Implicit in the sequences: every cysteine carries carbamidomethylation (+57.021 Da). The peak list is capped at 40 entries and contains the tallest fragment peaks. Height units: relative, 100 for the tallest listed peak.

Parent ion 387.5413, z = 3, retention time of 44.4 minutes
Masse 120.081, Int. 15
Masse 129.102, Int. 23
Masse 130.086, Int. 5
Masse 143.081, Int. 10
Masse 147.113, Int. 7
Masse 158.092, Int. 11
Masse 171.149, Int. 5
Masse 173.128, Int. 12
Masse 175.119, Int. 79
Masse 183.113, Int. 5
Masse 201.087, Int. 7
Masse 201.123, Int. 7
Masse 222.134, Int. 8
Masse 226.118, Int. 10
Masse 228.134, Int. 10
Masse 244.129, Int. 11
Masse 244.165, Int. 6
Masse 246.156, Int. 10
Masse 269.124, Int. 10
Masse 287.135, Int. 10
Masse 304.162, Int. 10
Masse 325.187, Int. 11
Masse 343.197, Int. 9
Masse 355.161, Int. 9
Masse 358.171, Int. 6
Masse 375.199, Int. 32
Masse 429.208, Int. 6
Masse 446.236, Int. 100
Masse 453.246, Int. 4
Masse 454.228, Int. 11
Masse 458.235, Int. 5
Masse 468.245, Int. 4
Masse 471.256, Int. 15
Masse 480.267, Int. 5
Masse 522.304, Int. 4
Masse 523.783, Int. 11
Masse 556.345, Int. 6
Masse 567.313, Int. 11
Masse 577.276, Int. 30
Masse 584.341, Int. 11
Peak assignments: y1 175.119 | y2 304.162 | y3 375.199 | y4 446.236 | y5 577.276 | b2 244.129 | b3 343.197 | b4 471.256 | b5 584.341 | y1-NH3 158.092 | y2-NH3 287.135 | y3-NH3 358.171 | y4-NH3 429.208 | b2-H2O 226.118 | b3-H2O 325.187 | b4-H2O 453.246 | b4-NH3 454.228 | b5-NH3 567.313 | a5 556.345 | AA internal 143.081 | AE internal 201.087 | VQ internal 228.134
Likeliest peptide: DKVQLMAAER (prob. 98%)
Precursor mass error: +0.1 ppm; Backbone bonds with an ion: 8 of 9; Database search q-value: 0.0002; Precursor neutral mass: 1159.602 Da

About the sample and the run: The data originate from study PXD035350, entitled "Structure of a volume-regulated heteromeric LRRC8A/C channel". The study covers Homo sapiens and Mus musculus. Digest: trypsin. Acquisition was done on Orbitrap Exploris 480.